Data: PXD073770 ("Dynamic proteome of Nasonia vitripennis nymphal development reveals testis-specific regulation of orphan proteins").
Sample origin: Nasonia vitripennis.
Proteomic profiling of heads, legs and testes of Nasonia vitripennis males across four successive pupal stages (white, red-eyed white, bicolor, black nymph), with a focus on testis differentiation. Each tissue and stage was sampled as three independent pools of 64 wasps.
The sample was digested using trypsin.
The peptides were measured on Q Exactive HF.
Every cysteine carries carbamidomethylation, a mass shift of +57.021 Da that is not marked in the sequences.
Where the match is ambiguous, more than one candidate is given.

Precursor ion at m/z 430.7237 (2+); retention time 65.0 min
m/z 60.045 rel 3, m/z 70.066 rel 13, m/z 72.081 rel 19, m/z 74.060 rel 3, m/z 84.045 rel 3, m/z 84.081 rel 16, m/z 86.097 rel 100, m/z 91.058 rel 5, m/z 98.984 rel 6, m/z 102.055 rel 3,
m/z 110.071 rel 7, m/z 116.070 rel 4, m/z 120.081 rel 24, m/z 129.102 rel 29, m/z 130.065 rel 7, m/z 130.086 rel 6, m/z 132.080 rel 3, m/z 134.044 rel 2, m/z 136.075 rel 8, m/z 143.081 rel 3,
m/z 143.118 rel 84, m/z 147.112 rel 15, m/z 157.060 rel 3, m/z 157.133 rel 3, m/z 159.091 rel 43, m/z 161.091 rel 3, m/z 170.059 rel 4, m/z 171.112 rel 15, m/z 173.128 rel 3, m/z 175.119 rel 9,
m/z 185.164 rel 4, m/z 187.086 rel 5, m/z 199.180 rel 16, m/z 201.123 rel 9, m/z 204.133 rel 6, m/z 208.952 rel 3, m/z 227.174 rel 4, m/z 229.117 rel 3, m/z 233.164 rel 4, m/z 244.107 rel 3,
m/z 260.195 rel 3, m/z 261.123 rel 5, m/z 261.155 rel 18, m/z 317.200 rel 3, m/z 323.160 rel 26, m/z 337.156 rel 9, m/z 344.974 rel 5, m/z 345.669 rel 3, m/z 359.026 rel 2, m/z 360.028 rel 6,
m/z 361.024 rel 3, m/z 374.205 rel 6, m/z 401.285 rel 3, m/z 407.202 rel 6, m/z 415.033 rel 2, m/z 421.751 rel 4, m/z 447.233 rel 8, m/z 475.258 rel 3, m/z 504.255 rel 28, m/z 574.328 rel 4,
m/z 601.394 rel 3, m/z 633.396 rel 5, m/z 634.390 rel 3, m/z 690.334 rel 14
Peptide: GLWGWGGK (high, 99%)
Modified residues: none; Formula: C42H57N11O9; Error: -1.4 ppm; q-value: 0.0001; Protein match: Signal recognition particle subunit SRP68 (100123460, A0A7M7GC05); Residues: 560-567; Taxon: Nasonia vitripennis; Neutral mass: 859.433 Da
Peak labels: 84.081 imm. K-NH3 | 86.097 imm. L/I | 129.102 y1-H2O+ | 130.086 y1-NH3+ | 143.118 a2+ | 147.112 y1+ | 159.091 imm. W | 171.112 b2+ | 204.133 y2+ | 244.107 int. WG | 261.155 y3+ | 337.156 y6-NH3++ | 345.669 y6++ | 447.233 y4+ | 504.255 y5+ | 690.334 y6+